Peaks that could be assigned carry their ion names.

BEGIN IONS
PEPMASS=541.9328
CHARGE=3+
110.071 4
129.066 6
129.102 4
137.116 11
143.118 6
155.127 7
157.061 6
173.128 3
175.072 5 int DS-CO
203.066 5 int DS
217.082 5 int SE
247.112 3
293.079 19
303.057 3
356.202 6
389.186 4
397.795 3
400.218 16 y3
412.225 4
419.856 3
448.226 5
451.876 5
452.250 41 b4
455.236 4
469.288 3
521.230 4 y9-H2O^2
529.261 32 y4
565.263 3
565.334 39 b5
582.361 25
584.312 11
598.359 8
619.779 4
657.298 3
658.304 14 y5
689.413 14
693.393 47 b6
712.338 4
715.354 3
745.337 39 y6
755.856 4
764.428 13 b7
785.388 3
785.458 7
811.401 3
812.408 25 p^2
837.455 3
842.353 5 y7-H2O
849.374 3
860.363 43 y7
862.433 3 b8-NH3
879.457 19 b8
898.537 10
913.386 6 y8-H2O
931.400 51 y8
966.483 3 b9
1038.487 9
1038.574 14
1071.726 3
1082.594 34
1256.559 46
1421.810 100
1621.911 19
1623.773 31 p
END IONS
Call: R(+10)LGDLQADSEESQR(+10), firm, 99%
Theoretical neutral mass: 1622.7763 Da | Share of listed intensity explained: 50% | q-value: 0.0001 | Protein: Unconventional myosin-XVIIIa (MYO18A, Q92614) | Observed mass: 1622.777 Da

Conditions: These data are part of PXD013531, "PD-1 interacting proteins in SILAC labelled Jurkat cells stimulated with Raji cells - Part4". Sample organism: Homo sapiens. Sample details: strain: Jurkat T cells with heavy-labelled Raji B cells; material: PD-1-OST affinity-purified complexes from cell lysate; extract: Strep-Tactin affinity purification. The protein sample was treated with trypsin for digestion. MS/MS acquired on Orbitrap Fusion Lumos. The peak lists were processed by MaxQuant, which moves fragments of known charge to their 1+ m/z.